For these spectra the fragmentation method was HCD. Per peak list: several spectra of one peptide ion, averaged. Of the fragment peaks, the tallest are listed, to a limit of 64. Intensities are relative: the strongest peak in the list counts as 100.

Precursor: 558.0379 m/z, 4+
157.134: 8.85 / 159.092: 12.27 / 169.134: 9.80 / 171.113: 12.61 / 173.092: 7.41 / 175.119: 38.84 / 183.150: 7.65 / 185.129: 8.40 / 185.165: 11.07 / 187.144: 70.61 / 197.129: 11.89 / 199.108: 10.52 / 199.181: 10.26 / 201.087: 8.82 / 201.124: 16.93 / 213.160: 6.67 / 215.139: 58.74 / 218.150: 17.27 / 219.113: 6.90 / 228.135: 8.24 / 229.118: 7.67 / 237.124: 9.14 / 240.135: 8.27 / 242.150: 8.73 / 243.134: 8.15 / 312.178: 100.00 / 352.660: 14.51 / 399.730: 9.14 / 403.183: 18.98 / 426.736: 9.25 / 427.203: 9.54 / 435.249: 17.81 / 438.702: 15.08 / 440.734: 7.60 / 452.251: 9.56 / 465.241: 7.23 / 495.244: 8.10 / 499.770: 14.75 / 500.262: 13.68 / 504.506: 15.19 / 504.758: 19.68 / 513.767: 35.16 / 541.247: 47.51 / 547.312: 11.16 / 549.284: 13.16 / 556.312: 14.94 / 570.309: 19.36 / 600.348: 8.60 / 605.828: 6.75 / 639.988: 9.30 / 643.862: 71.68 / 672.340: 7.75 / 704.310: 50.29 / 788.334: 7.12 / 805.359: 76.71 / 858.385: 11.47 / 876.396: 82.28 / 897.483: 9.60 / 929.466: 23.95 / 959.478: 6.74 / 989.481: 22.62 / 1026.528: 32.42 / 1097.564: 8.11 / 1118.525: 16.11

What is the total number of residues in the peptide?
The peptide is 19 residues long.

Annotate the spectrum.
175.119: y1+, 312.178: y2+, 427.203: y3+, 541.247: y4+, 704.310: y5+, 352.660: y5++, 805.359: y6+, 403.183: y6++, 876.396: y7+, 438.702: y7++, 989.481: y8+, 495.244: y8++, 1118.525: y9+, 639.988: y16+++, 672.340: y17+++, 504.506: y17++++, 215.139: b2+, 556.312: b10++, 959.478: b17++, 788.334: y6-NH3+, 858.385: y7-H2O+, 197.129: b2-H2O+, 547.312: b10-H2O++, 187.144: a2+, 157.134: IA-CO internal, 171.113: TP-CO internal, 173.092: AT internal, 185.129: IA internal, 199.108: TP internal, 201.087: AE internal, 219.113: FA internal, 228.135: LN internal, 243.134: EI internal, 452.251: PPEK internal, 504.758: y17++++ M+1

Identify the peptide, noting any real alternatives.
ITPPEKLNFAEIATYNDHR
Chance of being right: 0.99